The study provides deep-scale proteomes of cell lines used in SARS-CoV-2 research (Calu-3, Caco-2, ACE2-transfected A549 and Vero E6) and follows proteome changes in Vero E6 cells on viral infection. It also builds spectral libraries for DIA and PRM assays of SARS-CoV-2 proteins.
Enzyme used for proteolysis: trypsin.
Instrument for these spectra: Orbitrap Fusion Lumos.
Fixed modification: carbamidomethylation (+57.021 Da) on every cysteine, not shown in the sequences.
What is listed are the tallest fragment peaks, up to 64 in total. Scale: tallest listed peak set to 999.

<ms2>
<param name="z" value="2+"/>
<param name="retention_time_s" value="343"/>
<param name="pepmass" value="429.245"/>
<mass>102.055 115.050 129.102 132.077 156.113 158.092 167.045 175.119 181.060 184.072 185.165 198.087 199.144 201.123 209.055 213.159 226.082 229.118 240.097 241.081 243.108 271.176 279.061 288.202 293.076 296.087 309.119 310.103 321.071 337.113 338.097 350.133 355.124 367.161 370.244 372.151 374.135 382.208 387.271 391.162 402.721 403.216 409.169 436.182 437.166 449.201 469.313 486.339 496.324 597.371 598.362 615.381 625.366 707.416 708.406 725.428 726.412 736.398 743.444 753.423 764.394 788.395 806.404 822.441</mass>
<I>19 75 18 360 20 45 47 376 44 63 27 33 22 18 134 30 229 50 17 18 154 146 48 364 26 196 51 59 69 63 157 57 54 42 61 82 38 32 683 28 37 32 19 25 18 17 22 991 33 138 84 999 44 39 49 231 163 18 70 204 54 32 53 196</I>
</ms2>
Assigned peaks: 615.381 [y5] | 486.339 [y4] | 387.271 [y3] | 175.119 [y1] | 288.202 [y2] | 725.428 [y6-H2O] | 226.082 [b2-NH3] | 726.412 [y6-NH3] | 243.108 [b2] | 271.176 [y2-NH3] | 597.371 [y5-H2O] | 372.151 [b3] | 743.444 [y6] | 370.244 [y3-NH3] | 355.124 [b3-NH3] | 229.118 [int(EV)] | 158.092 [y1-NH3] | 213.159 [int(VL)] | 185.165 [int(VL-CO)] | 199.144 [int(VV)] | 469.313 [y4-NH3] | 102.055 [imm(E)] | 201.123 [int(EV-CO)]
Peptide call: NQEVVLR
Certainty: secure
Formula: C36H64N12O12
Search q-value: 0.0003
Stretches of unproven order: none